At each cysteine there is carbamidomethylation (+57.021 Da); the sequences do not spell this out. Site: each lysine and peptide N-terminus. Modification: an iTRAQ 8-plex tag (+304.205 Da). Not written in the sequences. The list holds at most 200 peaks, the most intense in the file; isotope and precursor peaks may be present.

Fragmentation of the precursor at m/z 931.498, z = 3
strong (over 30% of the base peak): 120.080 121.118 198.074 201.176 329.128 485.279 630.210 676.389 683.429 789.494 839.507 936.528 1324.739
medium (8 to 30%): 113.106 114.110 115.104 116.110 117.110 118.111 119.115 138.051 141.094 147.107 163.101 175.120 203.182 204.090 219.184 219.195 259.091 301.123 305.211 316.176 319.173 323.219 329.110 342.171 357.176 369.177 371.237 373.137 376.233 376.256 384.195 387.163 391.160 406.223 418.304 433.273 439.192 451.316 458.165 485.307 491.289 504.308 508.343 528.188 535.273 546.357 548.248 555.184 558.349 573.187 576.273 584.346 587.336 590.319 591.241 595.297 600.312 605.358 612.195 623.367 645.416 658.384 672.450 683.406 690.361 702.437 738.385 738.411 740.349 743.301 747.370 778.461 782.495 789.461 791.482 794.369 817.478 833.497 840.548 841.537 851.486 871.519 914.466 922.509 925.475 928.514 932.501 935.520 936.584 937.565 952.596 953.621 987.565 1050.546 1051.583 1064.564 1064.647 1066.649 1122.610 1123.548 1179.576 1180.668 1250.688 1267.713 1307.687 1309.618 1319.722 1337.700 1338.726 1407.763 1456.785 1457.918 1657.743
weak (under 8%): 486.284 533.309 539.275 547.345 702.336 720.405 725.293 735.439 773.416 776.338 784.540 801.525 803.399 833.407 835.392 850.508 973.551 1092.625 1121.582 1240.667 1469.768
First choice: AGATALFQDASMGSNNIGVVVNPVR
Certainty: high
Mods: only the fixed ones
Elemental formula: C113[13C]7H198N35[15N]O38S
Bond coverage: 21 of 24
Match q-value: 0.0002
Order not shown by the fragments: Q8-A10, P23-V24
What each peak is: y8 (839.507), b5 (676.389), y13 (1324.739), b6 (789.494), reporter ion (121.118), y4 (485.279), b7 (936.528), y6 (683.429), y1 (175.120), b2 (433.273), reporter ion (115.104), reporter ion (118.111), reporter ion (116.110), reporter ion (113.106), reporter ion (114.110), b1 (376.256), reporter ion (119.115), reporter ion (117.110), b4 (605.358), y5 (584.346), whole tag (305.211), y3 (371.237), y9 (952.596), internal-FQD (391.160), b10 (1250.688), y12 (1267.713), b3 (504.308), b5-H2O (658.384), y10 (1066.649), y11 (1180.668), y20-NH3++ (1050.546), y7 (782.495), b11 (1337.700), y13-NH3 (1307.687), precursor-H2O+++ (925.475), b4-H2O (587.336), y4 iso1 (486.284)

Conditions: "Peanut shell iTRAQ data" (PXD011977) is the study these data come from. Sample source (organism): Arachis hypogaea. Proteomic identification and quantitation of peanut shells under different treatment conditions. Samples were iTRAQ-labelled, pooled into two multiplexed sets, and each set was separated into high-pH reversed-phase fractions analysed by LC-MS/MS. The sample: run type: fraction series; material: shell; extract: high-pH reversed-phase peptide fraction; itraq channels: mixed treatment conditions. Proteolysis was carried out with trypsin. MS used: TripleTOF 5600.